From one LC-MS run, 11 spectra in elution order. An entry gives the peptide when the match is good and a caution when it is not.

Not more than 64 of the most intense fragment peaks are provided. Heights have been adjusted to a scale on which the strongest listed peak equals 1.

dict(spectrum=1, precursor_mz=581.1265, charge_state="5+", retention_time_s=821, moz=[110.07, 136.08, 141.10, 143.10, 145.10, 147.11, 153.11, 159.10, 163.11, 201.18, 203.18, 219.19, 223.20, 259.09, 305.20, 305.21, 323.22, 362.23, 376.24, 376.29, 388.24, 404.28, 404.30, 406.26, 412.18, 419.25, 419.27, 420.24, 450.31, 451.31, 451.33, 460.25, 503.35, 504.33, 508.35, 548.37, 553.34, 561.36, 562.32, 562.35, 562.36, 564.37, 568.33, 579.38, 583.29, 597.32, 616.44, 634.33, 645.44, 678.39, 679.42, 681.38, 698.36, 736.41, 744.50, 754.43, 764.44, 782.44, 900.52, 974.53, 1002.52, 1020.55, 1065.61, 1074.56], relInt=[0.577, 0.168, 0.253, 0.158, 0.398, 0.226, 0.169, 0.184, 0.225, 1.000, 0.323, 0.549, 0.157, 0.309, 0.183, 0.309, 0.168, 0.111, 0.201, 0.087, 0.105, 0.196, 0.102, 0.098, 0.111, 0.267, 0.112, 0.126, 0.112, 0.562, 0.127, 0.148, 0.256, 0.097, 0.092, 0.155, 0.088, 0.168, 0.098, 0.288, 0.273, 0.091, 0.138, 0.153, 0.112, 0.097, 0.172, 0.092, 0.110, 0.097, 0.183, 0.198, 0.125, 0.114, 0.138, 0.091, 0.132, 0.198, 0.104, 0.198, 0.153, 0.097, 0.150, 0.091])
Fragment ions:
ion	m/z
y1 +K[iTRAQ8plex]	451.31
y2 +Q	579.38
b1 +[iTRAQ8plex]-T	406.26
b2 +F	553.34
b4 +GA	681.38
b5 +T	782.44
b6²⁺ +H	460.25
b7 +T	1020.55
y2-NH3	562.35
b7-H2O	1002.52
imm(H)	110.07
whole tag	305.21
Best match: [iTRAQ8plex]-TFGATHTIN[Deamidated]STK[iTRAQ8plex]EDPIQK[iTRAQ8plex]
ID confidence: toss-up, 55%
Competing matches: [iTRAQ8plex]-TFGATHTINSTK[iTRAQ8plex]EDPIQK[iTRAQ8plex] with an M+1 precursor, long shot, 35%
The 1 Da shift has two readings: isotope or deamidation.
Precursor neutral mass: 2900.596 Da

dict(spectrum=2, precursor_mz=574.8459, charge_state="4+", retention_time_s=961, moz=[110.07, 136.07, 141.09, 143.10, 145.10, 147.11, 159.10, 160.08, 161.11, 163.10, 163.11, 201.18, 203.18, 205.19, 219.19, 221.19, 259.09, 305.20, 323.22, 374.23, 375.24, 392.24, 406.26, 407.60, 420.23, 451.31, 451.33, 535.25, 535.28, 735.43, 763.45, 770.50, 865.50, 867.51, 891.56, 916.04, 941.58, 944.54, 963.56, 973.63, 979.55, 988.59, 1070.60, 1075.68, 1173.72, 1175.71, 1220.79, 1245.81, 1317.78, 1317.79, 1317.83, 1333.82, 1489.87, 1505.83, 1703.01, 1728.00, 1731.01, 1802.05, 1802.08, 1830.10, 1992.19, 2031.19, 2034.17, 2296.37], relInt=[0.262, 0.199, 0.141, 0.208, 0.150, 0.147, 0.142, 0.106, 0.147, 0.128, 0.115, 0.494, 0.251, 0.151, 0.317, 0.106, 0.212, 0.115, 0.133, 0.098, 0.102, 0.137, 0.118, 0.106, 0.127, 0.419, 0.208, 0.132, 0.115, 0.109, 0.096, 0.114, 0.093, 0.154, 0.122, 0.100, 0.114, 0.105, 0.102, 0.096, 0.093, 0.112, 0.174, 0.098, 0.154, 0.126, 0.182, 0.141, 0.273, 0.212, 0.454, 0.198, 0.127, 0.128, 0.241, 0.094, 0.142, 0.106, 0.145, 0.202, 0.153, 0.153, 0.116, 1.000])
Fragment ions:
ion	m/z
y1 +K[iTRAQ8plex]	451.31
y4²⁺ +FAN	392.24
y12	1703.01
y13 +V	1802.05
b1 +[iTRAQ8plex]-T	406.26
b6	941.58
b7 +E	1070.60
b13²⁺	865.50
imm(H)	110.07
Best match: [iTRAQ8plex]-TSVLVHERATLFANK[iTRAQ8plex] with an M+2 precursor
ID confidence: toss-up, 60%
Competing matches: [iTRAQ8plex]-SLSWTQRIAASIGVAK[iTRAQ8plex], long shot, 5%
The fragments do not clearly separate these candidates.
Precursor neutral mass: 2295.354 Da (M+2 peak)

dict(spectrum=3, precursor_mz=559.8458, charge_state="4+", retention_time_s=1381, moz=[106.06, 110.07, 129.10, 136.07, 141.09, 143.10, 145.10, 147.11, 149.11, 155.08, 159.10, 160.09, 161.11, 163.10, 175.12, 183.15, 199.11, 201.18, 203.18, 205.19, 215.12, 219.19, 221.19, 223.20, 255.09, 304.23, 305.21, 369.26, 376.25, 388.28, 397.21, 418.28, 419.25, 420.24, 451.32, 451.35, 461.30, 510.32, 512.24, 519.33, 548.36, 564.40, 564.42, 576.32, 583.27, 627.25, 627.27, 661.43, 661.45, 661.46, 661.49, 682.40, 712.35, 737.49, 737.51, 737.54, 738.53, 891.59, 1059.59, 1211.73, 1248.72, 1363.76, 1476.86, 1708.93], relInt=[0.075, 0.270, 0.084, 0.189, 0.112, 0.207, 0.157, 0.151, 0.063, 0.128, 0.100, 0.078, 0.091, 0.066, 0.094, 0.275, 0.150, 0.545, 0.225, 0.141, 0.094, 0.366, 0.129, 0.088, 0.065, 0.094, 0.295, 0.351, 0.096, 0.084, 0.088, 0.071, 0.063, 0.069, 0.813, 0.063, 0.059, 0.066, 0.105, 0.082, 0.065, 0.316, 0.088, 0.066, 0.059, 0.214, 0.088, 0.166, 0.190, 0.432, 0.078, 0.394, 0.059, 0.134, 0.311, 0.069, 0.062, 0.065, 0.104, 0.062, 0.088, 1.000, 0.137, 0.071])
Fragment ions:
ion	m/z
y1 +K[iTRAQ8plex]	451.32
y2 +L	564.40
y3 +P	661.45
b1 +[iTRAQ8plex]-K[iTRAQ8plex]	737.51
b1²⁺	369.26
b3 +PG	891.59
b6 +IED	1248.72
b7 +D	1363.76
b8 +I	1476.86
Best match: [iTRAQ8plex]-K[iTRAQ8plex]PGIEDDIVPLK[iTRAQ8plex]
ID confidence: near certain, 99%
Competing matches: -
Explained intensity: 31% | Bonds covered: 8 of 11 | Precursor neutral mass: 2235.354 Da

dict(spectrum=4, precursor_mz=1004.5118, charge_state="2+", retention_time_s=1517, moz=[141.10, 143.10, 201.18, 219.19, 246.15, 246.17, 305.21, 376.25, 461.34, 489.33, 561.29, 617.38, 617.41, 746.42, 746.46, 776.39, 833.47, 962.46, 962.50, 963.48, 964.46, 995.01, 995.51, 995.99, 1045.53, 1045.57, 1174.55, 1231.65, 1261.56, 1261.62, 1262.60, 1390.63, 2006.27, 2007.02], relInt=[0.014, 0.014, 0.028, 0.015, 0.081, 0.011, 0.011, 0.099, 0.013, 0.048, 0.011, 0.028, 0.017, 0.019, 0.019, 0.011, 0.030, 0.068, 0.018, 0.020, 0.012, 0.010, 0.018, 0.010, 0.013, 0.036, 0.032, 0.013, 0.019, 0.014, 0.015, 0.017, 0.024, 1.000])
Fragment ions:
ion	m/z
y2 +AR	246.15
y5 +LSD	561.29
y7 +NT	776.39
y8 +W	962.46
y10 +PD	1174.55
y11 +S	1261.56
y12 +E	1390.63
b1 +[iTRAQ8plex]-A	376.25
b2 +I	489.33
b3 +Q	617.38
b4 +E	746.42
b5 +S	833.47
b7 +PD	1045.53
a2	461.34
precursor-H2O²⁺	995.01
precursor-NH3²⁺	995.51
whole tag	305.21
Best match: [iTRAQ8plex]-AIQESPDWNTLSDAR with an M+1 precursor
ID confidence: near certain, 99%
Competing matches: -
Explained intensity: 29% | Bonds covered: 9 of 14 | Precursor neutral mass: 2007.009 Da (M+1 peak)

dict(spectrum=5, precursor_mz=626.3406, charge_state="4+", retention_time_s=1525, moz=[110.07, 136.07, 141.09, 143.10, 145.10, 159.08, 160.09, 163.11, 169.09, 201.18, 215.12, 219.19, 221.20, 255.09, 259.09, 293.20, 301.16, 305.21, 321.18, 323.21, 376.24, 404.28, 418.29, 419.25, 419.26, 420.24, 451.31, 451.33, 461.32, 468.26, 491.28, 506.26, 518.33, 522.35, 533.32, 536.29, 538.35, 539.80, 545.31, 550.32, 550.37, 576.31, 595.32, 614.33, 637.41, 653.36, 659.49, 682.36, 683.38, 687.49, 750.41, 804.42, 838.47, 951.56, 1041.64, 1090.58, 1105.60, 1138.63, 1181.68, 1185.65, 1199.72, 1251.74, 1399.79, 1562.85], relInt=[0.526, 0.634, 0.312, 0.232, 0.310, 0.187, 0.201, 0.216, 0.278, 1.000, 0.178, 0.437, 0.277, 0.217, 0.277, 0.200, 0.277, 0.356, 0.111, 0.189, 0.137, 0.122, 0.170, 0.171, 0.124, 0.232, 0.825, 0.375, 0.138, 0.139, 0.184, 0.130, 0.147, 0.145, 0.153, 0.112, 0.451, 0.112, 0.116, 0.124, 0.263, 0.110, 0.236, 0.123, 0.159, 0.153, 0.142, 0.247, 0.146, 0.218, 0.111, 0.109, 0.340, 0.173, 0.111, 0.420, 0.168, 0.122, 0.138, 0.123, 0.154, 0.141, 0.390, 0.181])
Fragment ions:
ion	m/z
y1 +K[iTRAQ8plex]	451.31
b1 +[iTRAQ8plex]-R	461.32
b3 +LL	687.49
b6 +PEQ	1041.64
b8 +GT	1199.72
b10 +AE	1399.79
b11 +Y	1562.85
b8-H2O	1181.68
a3	659.49
imm(Y)	136.07
Best match: [iTRAQ8plex]-RLLPEQGTAEYEEMVK[iTRAQ8plex] with an M+1 precursor
ID confidence: toss-up, 50%
Competing matches: -
Precursor neutral mass: 2501.333 Da (M+1 peak)

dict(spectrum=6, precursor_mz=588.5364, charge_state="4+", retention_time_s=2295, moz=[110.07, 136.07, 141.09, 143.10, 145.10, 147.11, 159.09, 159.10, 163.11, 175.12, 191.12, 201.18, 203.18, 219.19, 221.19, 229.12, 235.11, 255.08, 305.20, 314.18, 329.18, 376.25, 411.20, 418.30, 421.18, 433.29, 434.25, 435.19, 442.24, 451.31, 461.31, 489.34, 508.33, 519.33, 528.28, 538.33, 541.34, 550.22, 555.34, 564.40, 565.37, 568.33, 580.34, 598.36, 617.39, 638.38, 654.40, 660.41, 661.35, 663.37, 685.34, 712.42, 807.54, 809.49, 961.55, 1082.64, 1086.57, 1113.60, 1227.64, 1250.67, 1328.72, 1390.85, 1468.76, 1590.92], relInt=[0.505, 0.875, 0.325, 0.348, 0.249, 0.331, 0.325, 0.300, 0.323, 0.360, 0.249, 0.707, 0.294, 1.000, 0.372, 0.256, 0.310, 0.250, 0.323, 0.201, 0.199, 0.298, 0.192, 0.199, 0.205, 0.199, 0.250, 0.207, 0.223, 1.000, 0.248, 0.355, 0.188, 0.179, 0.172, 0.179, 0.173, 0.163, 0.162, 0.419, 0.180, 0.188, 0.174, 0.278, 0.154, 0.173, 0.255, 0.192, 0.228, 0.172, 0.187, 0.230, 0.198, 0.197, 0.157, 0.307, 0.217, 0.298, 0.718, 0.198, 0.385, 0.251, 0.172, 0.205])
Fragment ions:
ion	m/z
y1 +K[iTRAQ8plex]	451.31
y2 +L	564.40
y7²⁺	568.33
y8 +D	1250.67
y9²⁺ +A	661.35
y10 +F	1468.76
b2 +YA	235.11
b4 +AD	421.18
b5 +E	550.22
imm(H)	110.07
imm(Y)	136.07
Best match: YAADEDAFFADYAEAHLK[iTRAQ8plex]
ID confidence: near certain, 99%
Competing matches: -
Explained intensity: 23% | Bonds covered: 9 of 17 | Precursor neutral mass: 2350.116 Da

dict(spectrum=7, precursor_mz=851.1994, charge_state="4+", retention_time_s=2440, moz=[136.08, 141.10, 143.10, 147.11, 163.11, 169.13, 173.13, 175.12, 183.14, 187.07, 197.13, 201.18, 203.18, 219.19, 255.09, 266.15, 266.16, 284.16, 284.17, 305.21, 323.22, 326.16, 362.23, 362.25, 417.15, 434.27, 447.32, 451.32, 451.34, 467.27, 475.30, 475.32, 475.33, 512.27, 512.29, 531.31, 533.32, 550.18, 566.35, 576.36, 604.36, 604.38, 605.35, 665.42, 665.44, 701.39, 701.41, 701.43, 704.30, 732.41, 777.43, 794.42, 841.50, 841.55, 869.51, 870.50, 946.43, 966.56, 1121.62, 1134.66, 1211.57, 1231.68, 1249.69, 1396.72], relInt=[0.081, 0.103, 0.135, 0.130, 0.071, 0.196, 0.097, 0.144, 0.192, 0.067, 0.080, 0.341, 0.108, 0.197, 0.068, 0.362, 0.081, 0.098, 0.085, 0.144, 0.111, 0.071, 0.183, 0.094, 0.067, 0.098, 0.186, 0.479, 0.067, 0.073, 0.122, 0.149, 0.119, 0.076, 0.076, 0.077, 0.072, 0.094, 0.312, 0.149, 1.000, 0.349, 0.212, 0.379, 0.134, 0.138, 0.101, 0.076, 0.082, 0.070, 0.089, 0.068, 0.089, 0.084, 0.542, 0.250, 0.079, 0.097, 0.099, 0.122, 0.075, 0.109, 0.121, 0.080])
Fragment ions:
ion	m/z
y1 +K[iTRAQ8plex]	451.32
y2 +D	566.35
y3 +V	665.42
y8	1121.62
y9 +Q	1249.69
y12²⁺ +PIQ	794.42
b1 +[iTRAQ8plex]-G	362.23
b2 +L	475.32
b3 +E	604.36
b4 +P	701.41
b6 +PA	869.51
b7 +P	966.56
y9-H2O	1231.68
b9-H2O	1134.66
a2	447.32
a3	576.36
internal-PV	197.13
Best match: [iTRAQ8plex]-GLEPPAPVSLDN[Deamidated]GFDPIQQGGENVVDK[iTRAQ8plex]
ID confidence: likely, 65%
Competing matches: [iTRAQ8plex]-GLEPPAPVSLDNGFDPIQQGGENVVDK[iTRAQ8plex] with an M+1 precursor, long shot, 20%
The 1 Da shift has two readings: isotope or deamidation.
Precursor neutral mass: 3400.768 Da

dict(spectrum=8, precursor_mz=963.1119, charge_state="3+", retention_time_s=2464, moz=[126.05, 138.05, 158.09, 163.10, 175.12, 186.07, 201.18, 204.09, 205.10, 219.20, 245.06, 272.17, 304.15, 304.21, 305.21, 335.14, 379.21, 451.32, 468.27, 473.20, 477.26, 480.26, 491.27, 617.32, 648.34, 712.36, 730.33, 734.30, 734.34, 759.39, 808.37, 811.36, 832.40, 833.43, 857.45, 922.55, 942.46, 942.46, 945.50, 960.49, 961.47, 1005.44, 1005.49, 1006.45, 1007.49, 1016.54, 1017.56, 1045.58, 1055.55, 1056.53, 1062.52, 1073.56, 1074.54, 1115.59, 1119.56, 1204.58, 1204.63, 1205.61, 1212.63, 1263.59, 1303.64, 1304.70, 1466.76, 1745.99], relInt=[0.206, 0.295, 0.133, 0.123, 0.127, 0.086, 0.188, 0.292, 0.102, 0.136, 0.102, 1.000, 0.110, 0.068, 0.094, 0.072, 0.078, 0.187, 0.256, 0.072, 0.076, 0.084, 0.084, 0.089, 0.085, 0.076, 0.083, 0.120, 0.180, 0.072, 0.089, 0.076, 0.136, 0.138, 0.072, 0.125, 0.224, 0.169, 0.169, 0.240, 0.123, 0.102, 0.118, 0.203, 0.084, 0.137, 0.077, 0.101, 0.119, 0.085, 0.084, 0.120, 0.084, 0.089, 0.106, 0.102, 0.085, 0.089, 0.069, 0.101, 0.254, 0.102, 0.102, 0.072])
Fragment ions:
ion	m/z
y1 +R	175.12
y2 +P	272.17
y6	811.36
y8 +PP	1005.49
y9 +G	1062.52
y12 +GSG	1263.59
b1 +[iTRAQ8plex]-Y	468.27
b4 +GFS	759.39
b6 +NS	960.49
b7 +L	1073.56
b8 +M	1204.58
y1-NH3	158.09
b6-H2O	942.46
b7-H2O	1055.55
b7-NH3	1056.53
Best match: [iTRAQ8plex]-YGFSNSLMVC[Carbamidomethyl]C[Carbamidomethyl]GSGGPPYNFDPR with an M+1 precursor
ID confidence: near certain, 98%
Competing matches: -
Explained intensity: 32% | Bonds covered: 11 of 22 | Precursor neutral mass: 2886.314 Da (M+1 peak)

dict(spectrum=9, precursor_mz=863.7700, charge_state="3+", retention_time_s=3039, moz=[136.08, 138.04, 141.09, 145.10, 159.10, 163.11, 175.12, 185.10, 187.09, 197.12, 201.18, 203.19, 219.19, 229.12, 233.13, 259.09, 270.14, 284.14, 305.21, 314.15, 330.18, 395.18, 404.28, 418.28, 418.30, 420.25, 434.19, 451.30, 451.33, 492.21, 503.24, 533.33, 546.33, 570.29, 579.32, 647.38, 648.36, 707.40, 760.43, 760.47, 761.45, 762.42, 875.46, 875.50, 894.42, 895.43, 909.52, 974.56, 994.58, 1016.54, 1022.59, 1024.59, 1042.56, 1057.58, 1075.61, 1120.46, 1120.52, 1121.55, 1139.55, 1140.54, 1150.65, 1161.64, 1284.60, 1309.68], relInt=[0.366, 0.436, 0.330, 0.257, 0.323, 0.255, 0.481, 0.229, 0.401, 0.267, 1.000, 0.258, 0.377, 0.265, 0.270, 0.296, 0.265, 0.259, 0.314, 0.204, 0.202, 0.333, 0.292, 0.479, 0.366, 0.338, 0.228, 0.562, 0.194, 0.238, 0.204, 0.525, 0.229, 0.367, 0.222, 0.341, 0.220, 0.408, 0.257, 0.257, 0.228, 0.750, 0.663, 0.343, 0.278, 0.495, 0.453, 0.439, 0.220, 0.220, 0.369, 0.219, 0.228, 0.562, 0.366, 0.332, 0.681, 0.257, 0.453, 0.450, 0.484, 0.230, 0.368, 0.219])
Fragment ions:
ion	m/z
y1 +R	175.12
y5	579.32
y6 +Q	707.40
y10	1139.55
y10²⁺	570.29
y12 +GL	1309.68
b4	762.42
b5 +F	909.52
b6 +L	1022.59
b7 +Q	1150.65
y10-H2O	1121.55
imm(Y)	136.08
Best match: [iTRAQ8plex]-TQLDFLQQ[Deamidated]GLPGYDQFGISR with an M+1 precursor
ID confidence: toss-up, 50%
Competing matches: -
Precursor neutral mass: 2588.288 Da (M+1 peak)

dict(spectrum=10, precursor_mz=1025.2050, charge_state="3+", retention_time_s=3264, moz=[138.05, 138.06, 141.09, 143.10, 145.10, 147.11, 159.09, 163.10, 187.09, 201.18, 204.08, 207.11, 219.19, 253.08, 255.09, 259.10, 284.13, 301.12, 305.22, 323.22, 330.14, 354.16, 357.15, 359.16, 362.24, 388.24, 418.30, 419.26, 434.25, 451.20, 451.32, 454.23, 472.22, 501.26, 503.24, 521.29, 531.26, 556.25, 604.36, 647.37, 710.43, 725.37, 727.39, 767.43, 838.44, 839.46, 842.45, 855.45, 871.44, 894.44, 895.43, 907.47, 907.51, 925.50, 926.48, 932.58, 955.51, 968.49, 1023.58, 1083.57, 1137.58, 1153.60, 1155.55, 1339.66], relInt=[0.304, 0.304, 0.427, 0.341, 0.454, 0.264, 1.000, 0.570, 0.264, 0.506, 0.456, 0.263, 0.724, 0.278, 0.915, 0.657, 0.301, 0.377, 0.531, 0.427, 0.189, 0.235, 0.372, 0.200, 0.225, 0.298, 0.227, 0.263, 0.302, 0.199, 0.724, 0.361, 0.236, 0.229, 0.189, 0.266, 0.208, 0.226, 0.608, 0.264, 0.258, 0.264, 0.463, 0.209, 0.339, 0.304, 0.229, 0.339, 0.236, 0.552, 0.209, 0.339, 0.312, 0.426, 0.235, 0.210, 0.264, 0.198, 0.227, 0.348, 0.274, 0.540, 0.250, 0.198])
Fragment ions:
ion	m/z
y1 +K[iTRAQ8plex]	451.32
y3 +C[Carbamidomethyl]V	710.43
y5 +ES	926.48
y7 +NP	1137.58
y12²⁺	839.46
b2 +[iTRAQ8plex]-TN[Deamidated]	521.29
b4 +GF	725.37
b6 +IS	925.50
b8 +PM	1153.60
b9 +W	1339.66
b6-H2O	907.47
imm(W)	159.09
Best match: [iTRAQ8plex]-TN[Deamidated]GFISPMWGGVVVWNPESC[Carbamidomethyl]VK[iTRAQ8plex]
ID confidence: toss-up, 60%
Competing matches: -
Precursor neutral mass: 3072.593 Da

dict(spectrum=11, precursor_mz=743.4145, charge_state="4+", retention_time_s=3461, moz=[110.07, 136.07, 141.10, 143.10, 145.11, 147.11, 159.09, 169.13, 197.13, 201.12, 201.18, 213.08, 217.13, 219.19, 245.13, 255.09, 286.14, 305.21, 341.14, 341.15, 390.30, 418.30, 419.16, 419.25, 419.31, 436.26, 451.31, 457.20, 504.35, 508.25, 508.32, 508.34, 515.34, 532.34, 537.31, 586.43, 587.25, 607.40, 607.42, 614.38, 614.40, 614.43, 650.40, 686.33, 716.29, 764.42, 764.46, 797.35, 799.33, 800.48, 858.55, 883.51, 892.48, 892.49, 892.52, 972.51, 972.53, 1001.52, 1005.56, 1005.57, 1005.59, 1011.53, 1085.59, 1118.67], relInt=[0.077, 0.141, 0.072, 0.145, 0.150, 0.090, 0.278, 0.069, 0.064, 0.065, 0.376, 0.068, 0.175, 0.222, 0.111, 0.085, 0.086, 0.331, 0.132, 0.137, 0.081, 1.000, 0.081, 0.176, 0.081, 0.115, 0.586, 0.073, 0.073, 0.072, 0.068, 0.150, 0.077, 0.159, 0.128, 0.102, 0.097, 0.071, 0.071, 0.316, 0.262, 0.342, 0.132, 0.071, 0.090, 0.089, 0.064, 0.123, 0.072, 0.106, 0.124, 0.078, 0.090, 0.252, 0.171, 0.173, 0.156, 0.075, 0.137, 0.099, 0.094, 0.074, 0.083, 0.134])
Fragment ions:
ion	m/z
y1 +K[iTRAQ8plex]	451.31
y2 +G	508.34
y3 +V	607.42
y9²⁺	614.38
b1 +[iTRAQ8plex]-N	419.25
b2 +I	532.34
b6	1001.52
a2	504.35
imm(H)	110.07
Best match: [iTRAQ8plex]-NIWAN[Ammonia-loss]DLAGSLSTLHALEGIVGK[iTRAQ8plex]
ID confidence: long shot, 35%
Competing matches: -
Precursor neutral mass: 2969.629 Da

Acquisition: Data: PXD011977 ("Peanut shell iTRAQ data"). Biological source: Arachis hypogaea. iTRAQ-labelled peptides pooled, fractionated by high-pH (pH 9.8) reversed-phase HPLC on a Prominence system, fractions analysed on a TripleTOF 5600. Sample details: run type: fraction series; material: shell; extract: high-pH reversed-phase peptide fraction; itraq channels: mixed treatment conditions. enzyme=trypsin. The experiment used TripleTOF 5600 as its mass spectrometer.